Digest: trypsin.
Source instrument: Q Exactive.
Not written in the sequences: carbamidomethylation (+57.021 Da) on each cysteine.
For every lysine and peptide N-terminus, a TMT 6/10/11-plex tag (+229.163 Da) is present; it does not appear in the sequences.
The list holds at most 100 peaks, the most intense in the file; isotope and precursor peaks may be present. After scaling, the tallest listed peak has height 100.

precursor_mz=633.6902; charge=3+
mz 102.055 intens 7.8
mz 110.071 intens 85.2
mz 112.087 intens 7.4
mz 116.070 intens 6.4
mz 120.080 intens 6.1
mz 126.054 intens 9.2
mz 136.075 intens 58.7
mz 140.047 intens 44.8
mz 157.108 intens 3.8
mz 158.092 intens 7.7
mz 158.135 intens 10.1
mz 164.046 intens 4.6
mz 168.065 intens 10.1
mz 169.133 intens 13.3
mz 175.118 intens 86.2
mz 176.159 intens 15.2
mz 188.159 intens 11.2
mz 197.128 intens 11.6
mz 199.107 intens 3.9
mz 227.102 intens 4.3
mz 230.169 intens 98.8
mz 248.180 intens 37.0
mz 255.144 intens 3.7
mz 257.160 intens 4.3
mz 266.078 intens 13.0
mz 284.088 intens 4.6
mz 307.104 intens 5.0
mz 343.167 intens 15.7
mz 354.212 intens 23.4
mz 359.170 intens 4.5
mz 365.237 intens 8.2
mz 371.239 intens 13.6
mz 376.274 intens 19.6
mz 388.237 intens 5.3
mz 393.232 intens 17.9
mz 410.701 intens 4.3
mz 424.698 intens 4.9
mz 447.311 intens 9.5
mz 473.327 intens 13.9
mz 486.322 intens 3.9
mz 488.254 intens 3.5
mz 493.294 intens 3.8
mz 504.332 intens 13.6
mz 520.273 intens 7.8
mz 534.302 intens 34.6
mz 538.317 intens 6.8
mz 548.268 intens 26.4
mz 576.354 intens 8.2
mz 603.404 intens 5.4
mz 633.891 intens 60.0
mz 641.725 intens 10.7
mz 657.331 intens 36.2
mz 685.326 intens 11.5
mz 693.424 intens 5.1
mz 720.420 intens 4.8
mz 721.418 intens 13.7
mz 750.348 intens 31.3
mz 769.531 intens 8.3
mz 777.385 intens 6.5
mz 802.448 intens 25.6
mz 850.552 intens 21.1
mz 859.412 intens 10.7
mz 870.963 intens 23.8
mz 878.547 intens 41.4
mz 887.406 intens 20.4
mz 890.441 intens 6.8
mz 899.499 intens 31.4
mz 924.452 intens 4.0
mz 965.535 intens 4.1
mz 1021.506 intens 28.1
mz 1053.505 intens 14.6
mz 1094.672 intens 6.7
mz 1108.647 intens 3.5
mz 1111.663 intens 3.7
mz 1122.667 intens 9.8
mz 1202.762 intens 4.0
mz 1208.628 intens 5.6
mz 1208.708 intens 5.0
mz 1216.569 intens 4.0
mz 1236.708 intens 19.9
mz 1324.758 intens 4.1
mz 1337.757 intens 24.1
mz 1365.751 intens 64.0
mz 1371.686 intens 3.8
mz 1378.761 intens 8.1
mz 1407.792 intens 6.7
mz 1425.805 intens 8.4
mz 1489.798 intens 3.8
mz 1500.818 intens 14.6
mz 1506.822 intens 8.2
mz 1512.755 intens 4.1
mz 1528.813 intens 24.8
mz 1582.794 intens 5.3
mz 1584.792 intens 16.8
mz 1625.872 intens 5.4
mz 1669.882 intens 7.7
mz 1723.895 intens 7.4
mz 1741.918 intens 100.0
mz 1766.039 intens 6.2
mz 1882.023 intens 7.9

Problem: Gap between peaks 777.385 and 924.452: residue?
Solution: The peaks are 147.067 apart, matching phenylalanine (F) with residue mass 147.068.

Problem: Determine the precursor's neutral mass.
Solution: Subtract 1.00728 from the m/z and multiply the result by 3: 1898.049 Da.

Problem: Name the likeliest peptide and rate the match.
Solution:
1. YQKPFNEYPVR (0.99)

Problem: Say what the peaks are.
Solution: 102.06: imm. E; 112.09: imm. R-NH3; 120.08: imm. F; 136.08: imm. Y; 157.11: y(1)-H2O; 158.09: y(1)-NH3; 175.12: y(1); 230.17: whole tag; 257.16: y(2)-NH3; 354.21: y(3)-NH3; 359.17: int PFN; 365.24: a(1); 371.24: y(3); 393.23: b(1); 493.29: a(2); 534.30: y(4); 777.39: y(6); 850.55: a(3); 878.55: b(3); 924.45: y(7); 1021.51: y(8); 1094.67: a(5); 1122.67: b(5); 1208.71: a(6); 1236.71: b(6); 1337.76: a(7); 1365.75: b(7); 1378.76: y(9); 1489.80: y(10)-NH3; 1500.82: a(8); 1506.82: y(10); 1528.81: b(8); 1625.87: b(9)

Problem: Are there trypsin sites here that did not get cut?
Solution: Zero missed sites.